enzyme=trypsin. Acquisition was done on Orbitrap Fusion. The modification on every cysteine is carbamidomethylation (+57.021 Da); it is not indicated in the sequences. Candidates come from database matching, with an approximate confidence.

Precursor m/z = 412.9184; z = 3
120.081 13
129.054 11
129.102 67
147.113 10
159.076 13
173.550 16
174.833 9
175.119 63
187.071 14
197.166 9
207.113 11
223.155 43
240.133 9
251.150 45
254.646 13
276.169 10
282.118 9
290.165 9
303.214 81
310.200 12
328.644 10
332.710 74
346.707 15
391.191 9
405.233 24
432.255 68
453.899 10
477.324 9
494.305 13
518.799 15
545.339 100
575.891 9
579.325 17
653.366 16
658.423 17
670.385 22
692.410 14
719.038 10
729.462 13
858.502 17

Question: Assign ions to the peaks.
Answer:
y1 175.12
y2 303.21
y3 432.26
y4 545.34
y5 658.42
y6 729.46
y7 858.50
b2 251.15
b4 2+ 254.65
b5 579.33
b5 2+ 290.17
b6 692.41
b6 2+ 346.71
a2 223.16

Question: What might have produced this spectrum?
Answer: HLKEALIEKR - high, 99%